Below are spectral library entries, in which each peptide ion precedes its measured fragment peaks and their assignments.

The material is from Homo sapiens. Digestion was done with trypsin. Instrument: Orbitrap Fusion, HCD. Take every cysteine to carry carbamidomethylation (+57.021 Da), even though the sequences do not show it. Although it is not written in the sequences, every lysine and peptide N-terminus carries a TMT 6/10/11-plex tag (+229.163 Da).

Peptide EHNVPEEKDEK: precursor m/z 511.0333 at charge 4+
133.042, 6 | 158.092, 5 | 173.148, 7 |
175.118, 18 | 199.107, 7 (internal PE-CO) | 226.259, 7 |
227.102, 5 (internal PE) | 230.170, 55 (cleaved tag) | 234.641, 30 |
248.180, 14 | 248.639, 35 (b2++) | 274.187, 6 |
291.662, 15 | 298.682, 5 | 305.660, 100 (b3++) |
332.684, 18 | 341.196, 17 | 355.195, 6 (b4++) |
359.211, 26 (b1) | 376.275, 31 (y1) | 394.719, 8 (b5-H2O++) |
409.718, 7 | 444.916, 6 (y7+++) | 445.257, 10 |
468.273, 10 (a2) | 478.768, 7 | 485.256, 5 |
487.305, 8 (y2-H2O) | 488.971, 6 | 489.306, 22 (y4++) |
496.270, 70 (b2) | 502.282, 17 | 505.317, 26 (y2) |
553.825, 22 (y5++) | 582.318, 9 (a3) | 609.338, 9 (y6-H2O++) |
610.312, 37 (b3) | 616.346, 5 (internal EEK) | 618.346, 22 (y6++) |
620.346, 6 (y3) | 634.338, 6 | 662.311, 5 |
666.370, 6 | 666.872, 92 (y7++) | 681.384, 7 (a4) |
687.389, 5 | 688.393, 8 | 689.387, 5 |
691.378, 14 | 709.381, 7 (b4) | 716.412, 6 (y8++) |
744.418, 10 | 745.408, 5 | 746.408, 6 |
828.426, 8 (internal PEEKD) | 861.474, 6 | 862.482, 8 |
864.502, 9 | 865.497, 12 | 891.381, 5 |
1174.617, 11 | 1177.618, 17 | 1178.620, 21 |
1179.609, 8
Certainty: confident, 99%

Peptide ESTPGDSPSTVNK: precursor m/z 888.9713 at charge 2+
173.149, 5 | 175.156, 7 | 188.159, 5 |
226.254, 4 | 226.284, 7 | 229.167, 3 |
230.170, 100 (cleaved tag) | 248.180, 3 | 270.106, 6 (internal PGD) |
330.268, 5 | 331.217, 21 (a1) | 339.129, 5 |
357.141, 5 (internal PGDS) | 359.211, 42 (b1) | 376.275, 31 (y1) |
418.252, 11 (a2) | 446.243, 42 (b2) | 490.317, 40 (y2) |
503.268, 9 | 519.296, 35 (a3) | 529.278, 11 (b3-H2O) |
547.290, 56 (b3) | 589.383, 13 (y3) | 624.266, 4 |
690.429, 12 (y4) | 701.369, 5 (b5) | 718.391, 5 |
719.379, 5 | 741.340, 5 | 772.358, 4 |
777.458, 6 (y5) | 815.383, 4 | 816.390, 71 (b6) |
866.962, 11 | 874.519, 38 (y6) | 879.959, 8 (p-H2O++) |
903.429, 16 (b7) | 944.523, 5 (y7-NH3) | 961.550, 58 (y7) |
1059.528, 4 | 1072.527, 4 | 1074.527, 5 |
1076.563, 8 (y8) | 1087.505, 5 (b9) | 1133.586, 6 (y9) |
1160.550, 4 | 1170.541, 3 (b10-H2O) | 1188.553, 7 (b10) |
1212.640, 4 (y10-H2O) | 1213.625, 5 (y10-NH3) | 1230.651, 48 (y10) |
1259.632, 3 (a11) | 1287.631, 6 (b11) | 1331.692, 5 (y11) |
1401.667, 5 (b12) | 1418.717, 12 (y12) | 1419.690, 6 |
1547.781, 4 | 1601.780, 3 | 1602.793, 5 |
1618.812, 8 | 1619.805, 19 | 1620.783, 14 |
1621.820, 13
Certainty: confident, 99%

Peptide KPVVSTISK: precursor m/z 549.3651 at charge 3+
169.134, 14 (internal PV-CO) | 176.161, 5 | 183.665, 4 |
186.082, 5 | 187.144, 7 | 188.159, 6 |
197.129, 14 (internal PV) | 219.149, 5 | 226.277, 30 |
230.170, 100 (cleaved tag) | 247.196, 7 | 280.220, 50 |
294.218, 38 (b1++) | 296.196, 5 (internal PVV) | 306.184, 8 |
342.744, 9 (b2++) | 359.251, 5 (y1-NH3) | 375.564, 5 |
376.276, 25 (y1) | 377.779, 7 | 378.279, 46 |
391.777, 7 | 392.277, 46 (b3++) | 427.811, 22 |
429.300, 11 | 430.302, 21 | 433.307, 6 (b4-NH3++) |
441.809, 34 (b4++) | 462.312, 4 | 463.307, 66 (y2) |
470.831, 4 | 471.330, 10 | 485.330, 29 (b5++) |
516.837, 6 | 521.853, 15 | 526.847, 14 (b6-H2O++) |
535.849, 31 (b6++) | 537.700, 6 | 559.434, 6 (a1) |
576.390, 21 (y3) | 587.425, 31 (b1) | 592.895, 6 |
610.382, 8 | 677.437, 22 (y4) | 678.424, 4 |
708.965, 8 | 709.455, 7 | 744.481, 23 |
744.980, 48 | 764.473, 48 (y5) | 863.541, 21 (y6) |
882.608, 5 (b4) | 969.658, 7 (b5) | 1059.657, 42 (y8) |
1070.703, 8 (b6) | 1331.824, 8 | 1337.844, 6
Certainty: confident, 99%

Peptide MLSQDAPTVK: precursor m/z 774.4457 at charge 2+
173.150, 7 | 175.119, 27 | 175.157, 6 |
188.159, 10 | 226.250, 11 | 226.284, 22 |
230.169, 100 (cleaved tag) | 287.943, 4 | 315.258, 11 |
327.163, 6 | 333.215, 16 (a1) | 338.183, 9 |
343.253, 16 | 355.160, 10 | 361.210, 35 (b1) |
376.275, 40 (y1) | 391.195, 5 | 430.291, 5 |
446.302, 7 (a2) | 458.278, 5 | 474.296, 15 (b2) |
475.342, 6 (y2) | 536.306, 7 | 559.326, 8 |
561.327, 12 (b3) | 562.346, 5 | 570.291, 9 |
576.382, 5 (y3) | 588.317, 5 | 661.374, 6 |
673.441, 30 (y4) | 688.369, 12 | 689.377, 17 (b4) |
692.400, 9 | 728.371, 4 | 741.847, 6 |
744.476, 28 (y5) | 746.374, 5 | 764.920, 10 |
804.409, 51 (b5) | 806.401, 5 | 858.464, 5 |
859.486, 14 | 870.466, 8 | 875.448, 20 (b6) |
888.476, 6 | 889.492, 7 | 921.452, 7 |
960.521, 10 | 987.521, 6 | 1074.601, 7 (y8) |
1075.581, 5 | 1081.508, 6 | 1203.582, 8 |
1204.580, 19 | 1317.684, 6 | 1371.697, 6 |
1372.701, 7 | 1374.691, 6 | 1388.685, 12 |
1389.710, 26 | 1390.713, 35 | 1549.576, 5
Certainty: confident, 99%

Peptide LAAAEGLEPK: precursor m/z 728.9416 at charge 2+
133.097, 2 | 153.491, 2 | 163.776, 2 |
173.149, 4 | 175.156, 5 | 186.030, 1 |
186.152, 3 | 188.159, 4 | 218.863, 2 |
226.265, 20 | 229.167, 2 | 230.169, 81 (cleaved tag) |
248.180, 4 | 313.243, 2 | 315.258, 19 (a1) |
316.204, 5 | 317.203, 4 | 318.212, 3 |
343.253, 36 (b1) | 376.275, 11 (y1) | 386.296, 4 (a2) |
414.226, 3 | 414.291, 30 (b2) | 457.328, 4 (a3) |
472.322, 3 | 473.327, 100 (y2) | 477.322, 2 |
485.327, 21 (b3) | 492.262, 2 | 528.366, 4 (a4) |
556.365, 19 (b4) | 557.361, 2 | 584.358, 6 (y3-H2O) |
602.368, 10 (y3) | 657.407, 5 | 685.409, 17 (b5) |
715.456, 2 (y4) | 719.934, 5 (p-H2O++) | 742.427, 21 (b6) |
743.421, 3 | 772.477, 15 (y5) | 827.514, 7 (a7) |
828.533, 2 | 855.513, 20 (b7) | 883.501, 2 (y6-H2O) |
901.515, 7 (y6) | 902.503, 3 | 956.557, 6 (a8) |
972.558, 10 (y7) | 984.554, 32 (b8) | 1043.595, 7 (y8) |
1114.626, 11 (y9) | 1227.694, 3 | 1281.719, 3 |
1282.700, 3 | 1283.763, 3 | 1298.737, 6 |
1299.742, 16 | 1302.747, 10
Certainty: confident, 99%

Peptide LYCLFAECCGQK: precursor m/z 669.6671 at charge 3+
120.080, 100 (Imm-F) | 133.043, 46 (Imm-C(cam)) | 136.076, 5 (Imm-Y) |
139.050, 4 | 175.119, 3 | 178.064, 14 |
191.118, 6 (internal FA-CO) | 201.035, 2 | 201.086, 11 (internal AE) |
219.113, 4 (internal FA) | 226.260, 14 | 226.290, 4 |
230.169, 38 (cleaved tag) | 230.197, 3 | 235.085, 3 |
262.176, 2 | 272.070, 5 (internal EC-H2O) | 290.081, 4 (internal EC) |
313.242, 3 | 315.258, 7 (a1) | 321.069, 6 (internal CC) |
333.678, 7 | 341.090, 4 | 343.253, 19 (b1) |
344.713, 3 | 376.274, 56 (y1) | 390.217, 3 |
442.320, 6 | 443.325, 12 | 478.319, 2 (a2) |
487.306, 9 (y2-NH3) | 504.338, 16 (y2) | 505.332, 4 |
506.316, 22 (b2) | 523.344, 12 | 528.411, 3 |
544.328, 6 (y3-NH3) | 555.411, 4 | 556.408, 19 |
561.354, 61 (y3) | 571.342, 2 | 575.336, 16 |
638.355, 12 (a3) | 665.345, 3 | 666.346, 67 (b3) |
689.424, 3 | 704.360, 5 (y4-NH3) | 721.385, 29 (y4) |
751.432, 18 (a4) | 752.446, 7 | 779.430, 72 (b4) |
864.387, 4 (y5-NH3) | 881.417, 17 (y5) | 898.500, 8 (a5) |
926.496, 32 (b5) | 928.493, 7 | 929.522, 3 |
970.553, 2 | 992.447, 5 (y6-H2O) | 997.529, 17 (b6) |
1010.457, 11 (y6) | 1081.494, 5 (y7) | 1099.566, 3 |
1126.576, 10 (b7)
Certainty: confident, 99%